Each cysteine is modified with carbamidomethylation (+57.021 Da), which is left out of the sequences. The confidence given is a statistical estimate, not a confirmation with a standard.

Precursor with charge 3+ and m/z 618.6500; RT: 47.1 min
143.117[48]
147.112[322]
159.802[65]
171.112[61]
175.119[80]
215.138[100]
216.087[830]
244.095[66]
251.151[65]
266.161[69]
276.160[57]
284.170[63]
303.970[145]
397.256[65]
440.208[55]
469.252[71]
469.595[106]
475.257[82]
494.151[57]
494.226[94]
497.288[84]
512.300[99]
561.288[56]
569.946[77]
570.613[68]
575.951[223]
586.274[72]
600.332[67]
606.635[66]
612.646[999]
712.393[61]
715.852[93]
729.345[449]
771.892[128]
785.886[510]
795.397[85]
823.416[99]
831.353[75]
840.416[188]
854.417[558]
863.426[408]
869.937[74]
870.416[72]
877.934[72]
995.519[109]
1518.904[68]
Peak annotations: y1+ +K (147.11); y2+ +H (284.17); y3+ +L (397.26); y8++ (512.30); y14++ (877.93); b7+ (831.35); b8++ +R (494.23); b12++ (729.35); b13++ +L (785.89); b14++ +H (854.42); y2-H2O+ (266.16); precursor-H2O+++ (612.65); int(LH) (251.15)
Plausible peptides: {"VSEDERDRVLEELHK": 0.98}
Elemental formula: C77H128N24O29 | Calculated monoisotopic mass: 1852.9279 Da | Precursor mass error: +0.1 ppm | Explained intensity: 47% | Bonds covered: 6 of 14 | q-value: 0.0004 | Protein match: Tropomyosin 1 (TPM1, A0A3Q1LPQ6) | Position in protein: 84-98 | Organism: Bos taurus

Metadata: organism=Bos taurus. Recorded for this sample: material: hypothalamic arcuate nucleus. Digestion: trypsin. Fragmentation by HCD; spectra measured on Q Exactive HF.